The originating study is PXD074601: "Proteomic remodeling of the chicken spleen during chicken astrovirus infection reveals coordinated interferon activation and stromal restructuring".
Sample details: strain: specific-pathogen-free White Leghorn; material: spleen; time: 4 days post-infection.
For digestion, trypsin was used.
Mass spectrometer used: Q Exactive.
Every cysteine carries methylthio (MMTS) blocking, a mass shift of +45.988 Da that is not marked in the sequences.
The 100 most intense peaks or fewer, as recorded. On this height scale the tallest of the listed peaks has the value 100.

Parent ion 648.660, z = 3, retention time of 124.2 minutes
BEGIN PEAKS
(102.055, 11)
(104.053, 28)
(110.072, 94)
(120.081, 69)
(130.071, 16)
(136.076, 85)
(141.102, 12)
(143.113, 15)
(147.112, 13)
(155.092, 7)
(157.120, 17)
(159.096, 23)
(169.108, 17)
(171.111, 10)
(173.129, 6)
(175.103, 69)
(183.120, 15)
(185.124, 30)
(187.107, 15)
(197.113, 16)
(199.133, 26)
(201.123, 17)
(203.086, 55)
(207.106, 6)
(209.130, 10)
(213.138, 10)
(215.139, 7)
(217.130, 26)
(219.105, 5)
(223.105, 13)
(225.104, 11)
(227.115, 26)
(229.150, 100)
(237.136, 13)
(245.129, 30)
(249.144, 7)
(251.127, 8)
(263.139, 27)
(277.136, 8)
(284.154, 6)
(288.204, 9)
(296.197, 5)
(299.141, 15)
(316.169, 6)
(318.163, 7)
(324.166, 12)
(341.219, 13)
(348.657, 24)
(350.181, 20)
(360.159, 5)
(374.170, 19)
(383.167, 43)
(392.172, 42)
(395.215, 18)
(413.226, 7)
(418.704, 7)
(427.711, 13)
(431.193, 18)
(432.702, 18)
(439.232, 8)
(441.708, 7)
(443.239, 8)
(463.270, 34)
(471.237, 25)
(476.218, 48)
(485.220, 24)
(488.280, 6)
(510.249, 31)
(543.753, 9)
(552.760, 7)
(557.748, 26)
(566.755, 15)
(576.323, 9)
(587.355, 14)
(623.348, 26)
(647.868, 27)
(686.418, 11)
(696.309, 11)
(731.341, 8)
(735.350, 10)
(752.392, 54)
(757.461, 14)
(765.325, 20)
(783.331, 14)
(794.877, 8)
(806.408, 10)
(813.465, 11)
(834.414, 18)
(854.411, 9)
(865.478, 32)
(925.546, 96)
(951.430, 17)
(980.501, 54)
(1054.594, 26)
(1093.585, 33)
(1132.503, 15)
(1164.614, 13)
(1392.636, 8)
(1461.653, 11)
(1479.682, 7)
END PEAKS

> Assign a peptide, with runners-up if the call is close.
RTHN(deam)GESVSYLFSHVPL
Estimated probability: 98%

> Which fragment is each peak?
102.055 [Imm-E], 110.072 [Imm-H], 120.081 [Imm-F], 136.076 [Imm-Y], 229.150 [y2], 324.166 [SHV internal], 348.657 [b6++], 383.167 [b7-H2O++], 392.172 [b7++], 395.215 [b3], 432.702 [b8-H2O++], 441.708 [b8++], 471.237 [FSHV internal], 476.218 [b9-H2O++], 485.220 [b9++], 510.249 [b4], 557.748 [b10-H2O++], 566.755 [b10++], 696.309 [b6], 731.341 [b13-H2O++], 765.325 [b7-H2O], 783.331 [b7], 951.430 [b9-H2O], 1132.503 [b10], 1392.636 [b12], 1461.653 [b13-H2O], 1479.682 [b13]

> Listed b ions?
b3, b4, b6, b7, b8, b9, b10, b12 and b13.

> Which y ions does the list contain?
y2.

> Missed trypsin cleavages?
The enzyme failed to cut after R1, giving a count of 1.

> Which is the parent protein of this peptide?
Ribose-phosphate pyrophosphokinase 2 (PRPS2, Q5ZI49), residues 309 to 325 (shared; other genes: 1).